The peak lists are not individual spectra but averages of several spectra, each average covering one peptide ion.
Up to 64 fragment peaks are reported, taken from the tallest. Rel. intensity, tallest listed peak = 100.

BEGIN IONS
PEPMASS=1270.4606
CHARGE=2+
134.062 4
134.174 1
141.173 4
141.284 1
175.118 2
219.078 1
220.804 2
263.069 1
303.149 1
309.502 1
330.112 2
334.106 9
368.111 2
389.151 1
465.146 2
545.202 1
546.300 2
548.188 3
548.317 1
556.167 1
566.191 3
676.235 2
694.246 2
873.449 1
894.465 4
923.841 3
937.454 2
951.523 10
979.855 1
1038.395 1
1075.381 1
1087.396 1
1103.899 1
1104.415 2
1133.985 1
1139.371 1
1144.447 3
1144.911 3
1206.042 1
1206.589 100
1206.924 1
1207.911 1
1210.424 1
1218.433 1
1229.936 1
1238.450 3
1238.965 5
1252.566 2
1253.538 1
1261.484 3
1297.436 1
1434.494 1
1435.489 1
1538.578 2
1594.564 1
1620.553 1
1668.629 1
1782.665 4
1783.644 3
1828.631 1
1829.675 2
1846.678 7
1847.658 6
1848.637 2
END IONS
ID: SMDMTQPEGEHSAHEGMEGMDM[+15.9949]S, medium; alternatively SMDMTQPEGEHSAHEGMEGM[+15.9949]DMS, very low
Too few site-determining ions to place the modification firmly.
Organism: Escherichia coli
Interpreted peaks for the first candidate: y3 368.11; y5 556.17; y10 1139.37; y11 1210.42; y12 1297.44; y13 1434.49; y15 1620.55; y17 1846.68; y17++ 923.84; y19++ 1038.40; y20++ 1103.90; b2 219.08; b3 334.11; b4 465.15; b5 566.19; b6 694.25; b14 1538.58; y10-CH4SO 1075.38; y17-CH4SO 1782.67; y17-H2O 1828.63; y22-NH3++ 1218.43; b5-H2O 548.19; b6-H2O 676.24; precursor-CH4SO++ 1238.45; y20++ M+1 1104.42; precursor-CH4SO++ M+1 1238.97; y13 M+1 1435.49; y17-CH4SO M+1 1783.64; y17 M+1 1847.66; y17 M+2 1848.64

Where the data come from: Taxonomy: Escherichia coli. These are HCD spectra.